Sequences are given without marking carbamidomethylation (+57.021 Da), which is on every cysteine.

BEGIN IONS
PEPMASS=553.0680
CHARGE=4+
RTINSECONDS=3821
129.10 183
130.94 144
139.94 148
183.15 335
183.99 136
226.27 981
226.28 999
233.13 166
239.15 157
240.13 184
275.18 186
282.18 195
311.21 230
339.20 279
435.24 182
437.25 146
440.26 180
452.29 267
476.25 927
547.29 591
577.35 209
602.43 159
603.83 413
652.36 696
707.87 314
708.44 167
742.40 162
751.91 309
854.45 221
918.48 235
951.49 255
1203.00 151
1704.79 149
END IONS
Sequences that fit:
- QKPGALLPTPIAAPPVDDRPR 90%
Modifications: none | Monoisotopic mass: 2208.2379 Da | Error: +2.3 ppm | Protein match: Uncharacterized protein (CHLRE_16g656250v5, A8J8G5) | Location: 256-276 | Taxon: Chlamydomonas reinhardtii | Measured neutral mass: 2208.243 Da
Matched peaks:
y8^2	476.25
y12^2	652.36
y10^2	547.29
y11^2	603.83
PGAL internal	339.20
PGALL internal	452.29
y8	951.49
y7	854.45
b6-H2O	577.35
PIA internal	282.18
b2-NH3	240.13
y12^3	435.24
b7	708.44
b5-NH3^2	233.13
y14-H2O^2	742.40
b2-H2O	239.15

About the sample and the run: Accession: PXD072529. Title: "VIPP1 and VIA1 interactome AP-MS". Species listed for the study: Synechocystis sp. PCC 6803 and Chlamydomonas reinhardtii. Conditions of this sample: extract: co-immunoprecipitation eluate, in-gel trypsin digest. The proteins had been digested by trypsin. Fragmented by HCD.